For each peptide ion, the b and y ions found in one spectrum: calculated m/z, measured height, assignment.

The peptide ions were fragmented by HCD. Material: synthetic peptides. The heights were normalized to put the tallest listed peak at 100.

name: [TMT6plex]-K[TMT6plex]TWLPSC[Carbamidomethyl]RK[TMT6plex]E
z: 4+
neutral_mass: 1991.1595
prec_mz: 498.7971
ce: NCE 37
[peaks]
148.060(25) y1
294.218(23) b1 2+
331.213(3) y3 2+
344.742(22) b2 2+
411.229(7) y4 2+
437.781(93) b3 2+
494.323(100) b4 2+
496.623(10) b8 3+
503.271(42) y6 2+
505.318(36) y2
542.850(3) b5 2+
559.813(12) y7 2+
586.366(20) b6 2+
652.853(10) y8 2+
666.381(5) b7 2+
688.476(3) b2
703.377(17) y9 2+
744.432(3) b8 2+
874.555(3) b3
1005.535(9) y6
$$$$

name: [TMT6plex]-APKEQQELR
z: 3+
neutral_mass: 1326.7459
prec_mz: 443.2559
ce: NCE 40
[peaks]
175.119(98) y1
288.203(36) y2
301.207(100) b1
328.202(11) b4 2+
337.185(4) y5 2+
398.260(8) b2
417.246(13) y3
526.355(6) b3
545.304(17) y4
673.363(13) y5
802.405(9) y6
$$$$

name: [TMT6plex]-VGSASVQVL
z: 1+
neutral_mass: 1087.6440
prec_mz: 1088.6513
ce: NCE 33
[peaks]
132.102(1) y1
329.239(29) b1
359.229(2) y3
386.260(12) b2
473.292(24) b3
544.329(37) b4
631.361(78) b5
730.430(58) b6
760.420(1) y8
858.488(100) b7
957.557(42) b8
$$$$

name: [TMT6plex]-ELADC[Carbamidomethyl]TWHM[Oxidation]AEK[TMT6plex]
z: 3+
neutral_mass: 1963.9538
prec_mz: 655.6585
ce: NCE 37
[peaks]
359.213(18) b1
376.276(38) y1
430.729(22) y5 2+
472.297(22) b2
505.318(34) y2
523.768(3) y6 2+
543.334(20) b3
576.355(100) y3
621.792(22) b8 2+
654.307(3) y8 2+
658.361(72) b4
695.310(3) b9 2+
723.391(22) y4
730.829(2) b10 2+
818.392(38) b5
860.450(6) y5
919.439(80) b6
1105.519(38) b7
$$$$

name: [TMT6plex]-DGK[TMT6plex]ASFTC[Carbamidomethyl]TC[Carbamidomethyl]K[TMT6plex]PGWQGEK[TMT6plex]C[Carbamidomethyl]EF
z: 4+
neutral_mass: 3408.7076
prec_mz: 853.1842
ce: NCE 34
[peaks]
345.197(62) b1
380.242(19) b3 2+
402.219(5) b2
415.760(21) b4 2+
455.159(6) y3
459.276(49) b5 2+
532.811(36) b6 2+
583.335(27) b7 2+
648.681(100) b11 3+
663.350(19) b8 2+
681.032(5) b12 3+
700.039(33) b13 3+
713.874(17) b9 2+
733.850(31) y10 2+
759.477(8) b3
762.066(26) b14 3+
793.889(17) b10 2+
804.752(42) b15 3+
812.417(75) y4
823.759(10) b16 3+
866.773(24) b17 3+
912.479(14) y11 2+
917.546(5) b5
941.460(13) y5
972.518(35) b11 2+
992.495(10) y12 2+
998.481(64) y6
1022.513(25) y20 3+
1043.019(10) y13 2+
1049.555(17) b13 2+
1123.034(12) y14 2+
1126.540(32) y7
1173.558(18) y15 2+
1206.624(8) b15 2+
1290.608(6) y17 2+
1312.619(13) y8
1369.641(8) y9
1466.694(62) y10
$$$$

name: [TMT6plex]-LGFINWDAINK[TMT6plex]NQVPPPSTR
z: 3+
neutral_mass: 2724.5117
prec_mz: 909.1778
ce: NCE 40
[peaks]
175.119(34) y1
276.167(5) y2
279.156(2) y5 2+
343.254(34) b1
363.199(2) y3
400.276(33) b2
460.251(14) y4
498.267(12) y9 2+
547.344(43) b3
557.304(27) y5
654.357(100) y6
660.428(18) b4
676.896(2) y10 2+
733.917(4) y11 2+
753.425(11) y7
774.471(27) b5
825.978(8) y13 2+
866.003(3) b11 2+
881.484(9) y8
923.025(7) b12 2+
960.550(4) b6
987.054(7) b13 2+
995.527(10) y9
1033.553(16) y16 2+
1075.577(28) b7
1146.615(15) b8
1259.699(9) b9
1373.741(3) b10
1466.828(4) y11
$$$$